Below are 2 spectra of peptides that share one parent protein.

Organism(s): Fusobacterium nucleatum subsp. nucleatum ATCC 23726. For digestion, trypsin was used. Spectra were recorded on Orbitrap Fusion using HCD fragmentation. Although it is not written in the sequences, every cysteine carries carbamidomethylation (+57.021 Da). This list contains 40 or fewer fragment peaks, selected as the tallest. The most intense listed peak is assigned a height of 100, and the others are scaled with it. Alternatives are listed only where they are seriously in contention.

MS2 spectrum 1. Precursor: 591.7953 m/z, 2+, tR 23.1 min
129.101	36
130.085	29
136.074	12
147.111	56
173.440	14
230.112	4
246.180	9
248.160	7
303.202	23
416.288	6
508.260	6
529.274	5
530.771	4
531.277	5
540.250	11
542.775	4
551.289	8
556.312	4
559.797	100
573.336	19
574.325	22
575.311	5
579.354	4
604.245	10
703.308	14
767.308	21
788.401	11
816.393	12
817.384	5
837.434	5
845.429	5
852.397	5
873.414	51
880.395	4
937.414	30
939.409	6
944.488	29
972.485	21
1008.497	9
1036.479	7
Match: [+42.0106]-RM[+15.9949]EEYLGVK
How sure: good, 85%
Annotated peaks:
130.09 y1-NH3
136.07 imm Y
147.11 y1
246.18 y2
303.20 y3
416.29 y4
559.80 precursor-CH4SO^2
579.35 y5
604.25 b4
703.31 b5-CH4SO
767.31 b5
816.39 b6-CH4SO
837.43 y7
852.40 a6
873.41 b7-CH4SO
880.40 b6
937.41 b7
972.49 b8-CH4SO
1036.48 b8

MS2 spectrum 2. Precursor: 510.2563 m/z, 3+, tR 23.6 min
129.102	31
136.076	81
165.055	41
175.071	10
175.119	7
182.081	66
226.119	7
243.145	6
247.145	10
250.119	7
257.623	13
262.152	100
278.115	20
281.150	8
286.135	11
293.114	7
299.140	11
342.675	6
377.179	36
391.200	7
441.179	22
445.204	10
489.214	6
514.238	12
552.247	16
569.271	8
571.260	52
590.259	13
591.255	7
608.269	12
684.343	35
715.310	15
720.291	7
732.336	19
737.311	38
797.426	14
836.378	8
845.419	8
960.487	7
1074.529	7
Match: KYYNYLIGHN[+0.9840]SR
How sure: firm, 99%
Annotated peaks:
136.08 imm Y
175.12 y1
250.12 int YN-CO
257.62 y4^2
262.15 y2
278.12 int YN
286.14 y5^2
342.68 y6^2
377.18 y3
391.20 int NYL
441.18 int YYN
514.24 y4
552.25 b4-NH3
569.27 b4
571.26 y5
684.34 y6
715.31 b5-NH3
732.34 b5
797.43 y7
845.42 b6
960.49 y8
1074.53 y9

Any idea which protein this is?
DegT/DnrJ/EryC1/StrS aminotransferase family protein (degT, D5RFH1).

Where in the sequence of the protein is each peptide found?
RMEEYLGVK (51-59), KYYNYLIGHNSR (256-267).

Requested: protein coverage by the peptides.
5%, that is 21 of 402 residues.